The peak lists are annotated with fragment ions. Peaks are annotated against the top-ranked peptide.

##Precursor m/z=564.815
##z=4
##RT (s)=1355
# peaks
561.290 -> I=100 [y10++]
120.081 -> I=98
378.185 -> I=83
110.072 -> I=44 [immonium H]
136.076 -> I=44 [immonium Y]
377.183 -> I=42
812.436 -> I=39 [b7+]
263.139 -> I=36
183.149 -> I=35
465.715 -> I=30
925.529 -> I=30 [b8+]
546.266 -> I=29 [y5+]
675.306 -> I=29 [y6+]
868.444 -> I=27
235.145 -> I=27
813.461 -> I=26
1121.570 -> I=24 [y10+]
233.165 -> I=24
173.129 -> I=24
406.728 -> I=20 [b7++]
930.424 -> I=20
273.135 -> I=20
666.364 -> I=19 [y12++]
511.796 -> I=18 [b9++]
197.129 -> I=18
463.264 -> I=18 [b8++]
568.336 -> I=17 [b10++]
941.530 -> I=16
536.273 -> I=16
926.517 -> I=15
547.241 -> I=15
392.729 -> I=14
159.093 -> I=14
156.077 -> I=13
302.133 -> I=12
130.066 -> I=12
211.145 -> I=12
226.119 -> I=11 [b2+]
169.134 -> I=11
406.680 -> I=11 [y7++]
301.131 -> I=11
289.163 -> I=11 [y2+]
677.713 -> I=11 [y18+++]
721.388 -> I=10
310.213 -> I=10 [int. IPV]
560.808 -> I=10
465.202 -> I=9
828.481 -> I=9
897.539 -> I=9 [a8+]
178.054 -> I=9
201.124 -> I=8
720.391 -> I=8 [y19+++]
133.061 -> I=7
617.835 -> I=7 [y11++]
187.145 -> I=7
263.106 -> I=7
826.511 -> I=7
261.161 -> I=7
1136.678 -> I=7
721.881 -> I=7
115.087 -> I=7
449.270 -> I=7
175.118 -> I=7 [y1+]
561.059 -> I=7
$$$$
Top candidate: PQLRPGYIPIPVLHEGAENR (high, 99%)
Modifications: none; Monoisotopic mass: 2255.2175 Da; Intensity explained: 39%; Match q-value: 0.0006; Protein: BAG family molecular chaperone regulator 3 (BAG3, O95817); Location: 87-106; Observed mass: 2255.231 Da; Cleavage: one end was not made by the enzyme; Order not fixed by the main ion series: L3-Y7, P11-L13, G16-E18

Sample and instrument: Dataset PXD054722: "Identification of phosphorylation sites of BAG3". Source species: Homo sapiens. The study asks which BAG3 residues are phosphorylated by CaMKII, a kinase activated during proteasome inhibition. FLAG-tagged BAG3 was co-expressed in HEK293 cells with an empty Myc vector or with CaMKIIβ or CaMKIIδ (D-S) Myc constructs. BAG3 was then immunopurified and its phosphosites were mapped by LC-MS/MS. Experimental condition: strain: HEK293; material: cells; genotype: BAG3-FLAG + CaMKIIδ(D-S)-Myc overexpression; extract: anti-FLAG immunoprecipitate, BAG3 gel band, trypsin digest. The proteins were cleaved with trypsin. Note that the data were acquired on Q Exactive with HCD fragmentation.